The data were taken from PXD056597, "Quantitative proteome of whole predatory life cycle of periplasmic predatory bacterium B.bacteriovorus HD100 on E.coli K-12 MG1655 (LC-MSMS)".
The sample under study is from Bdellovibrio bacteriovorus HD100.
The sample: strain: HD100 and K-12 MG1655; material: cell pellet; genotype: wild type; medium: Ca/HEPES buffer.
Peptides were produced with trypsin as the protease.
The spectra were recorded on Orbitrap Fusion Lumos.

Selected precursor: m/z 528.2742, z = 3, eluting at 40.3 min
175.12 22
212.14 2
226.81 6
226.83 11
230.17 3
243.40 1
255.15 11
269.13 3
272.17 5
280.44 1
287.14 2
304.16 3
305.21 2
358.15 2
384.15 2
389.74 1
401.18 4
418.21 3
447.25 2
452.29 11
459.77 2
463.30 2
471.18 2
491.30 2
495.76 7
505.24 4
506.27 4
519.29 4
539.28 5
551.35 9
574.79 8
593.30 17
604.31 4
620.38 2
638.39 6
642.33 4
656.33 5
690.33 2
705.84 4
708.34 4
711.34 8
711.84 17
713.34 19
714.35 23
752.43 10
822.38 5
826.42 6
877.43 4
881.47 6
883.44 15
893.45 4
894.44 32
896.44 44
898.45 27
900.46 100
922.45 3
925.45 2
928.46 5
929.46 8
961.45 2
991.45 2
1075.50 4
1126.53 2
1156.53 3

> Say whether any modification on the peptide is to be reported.
Yes. Mods: a TMTpro tag on the N-terminus.

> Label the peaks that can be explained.
175.12 (y_1 +R) | 272.17 (y_2 +P) | 506.27 (y_4 +AY) | 593.30 (y_5 +S) | 708.34 (y_6 +D) | 822.38 (y_7 +N) | 491.30 (b_1 +[TMTpro]-W) | 495.76 (b_5++) | 539.28 (b_6++ +S) | 574.79 (b_7++ +A) | 656.33 (b_8++ +Y) | 255.15 (y_2-NH3) | 418.21 (y_3-NH3) | 690.33 (y_6-H2O) | 961.45 (y_8-NH3) | 1075.50 (y_9-NH3) | 463.30 (a_1) | 305.21 (cleaved tag)

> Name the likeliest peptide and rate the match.
1. [TMTpro]-WNRNDSAYPR | 99%

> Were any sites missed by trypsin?
Missed after R3; count 1.

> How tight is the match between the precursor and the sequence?
Computed m/z 528.2730, giving +2.2 ppm error.

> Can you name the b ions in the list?
b1, b5, b6, b7 and b8.

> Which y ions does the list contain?
y1, y2, y4, y5, y6 and y7.